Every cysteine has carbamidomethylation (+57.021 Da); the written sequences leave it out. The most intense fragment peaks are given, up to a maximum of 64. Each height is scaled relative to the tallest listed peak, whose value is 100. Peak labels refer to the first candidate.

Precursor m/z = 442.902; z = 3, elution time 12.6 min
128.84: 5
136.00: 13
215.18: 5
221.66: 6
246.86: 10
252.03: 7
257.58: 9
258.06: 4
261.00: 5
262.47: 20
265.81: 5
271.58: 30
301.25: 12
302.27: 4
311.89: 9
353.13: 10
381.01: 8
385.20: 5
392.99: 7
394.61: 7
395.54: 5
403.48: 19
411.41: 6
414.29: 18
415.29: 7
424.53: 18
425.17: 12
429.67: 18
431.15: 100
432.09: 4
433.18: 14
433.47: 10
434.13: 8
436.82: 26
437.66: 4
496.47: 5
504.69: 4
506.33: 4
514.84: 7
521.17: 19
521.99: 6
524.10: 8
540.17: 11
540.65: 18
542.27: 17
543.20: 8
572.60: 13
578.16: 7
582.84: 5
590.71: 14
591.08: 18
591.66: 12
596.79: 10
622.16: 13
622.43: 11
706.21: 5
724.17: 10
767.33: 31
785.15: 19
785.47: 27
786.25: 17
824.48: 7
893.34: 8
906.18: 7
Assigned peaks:
521.17: y5
622.16: y6 +T
311.89: y6++
785.47: y7 +Y
301.25: b3 +KTA
414.29: b4 +I
542.27: b5 +Q
271.58: b5++
353.13: b6++ +Y
893.34: b8 +TS
258.06: y2-H2O
590.71: b11++ or y11-H2O++
136.00: Y immonium
415.29: b4 iso1
521.99: y5 iso1
543.20: b5 iso1
What it could be: {"KTAIQYTSGTEK": "very high, 99%"}
Mods: none; Formula: C57H95N15O21; Backbone bonds with an ion: 6 of 11; Residues the ladder does not order: K1-A3, G9-K12

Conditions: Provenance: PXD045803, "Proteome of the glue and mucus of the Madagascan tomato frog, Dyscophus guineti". organism=Dyscophus guineti. Conditions of this sample: time: adult. The digestion used trypsin. The instrument in this experiment was Q Exactive. MS2 resolution: low (0.5 m/z tolerance).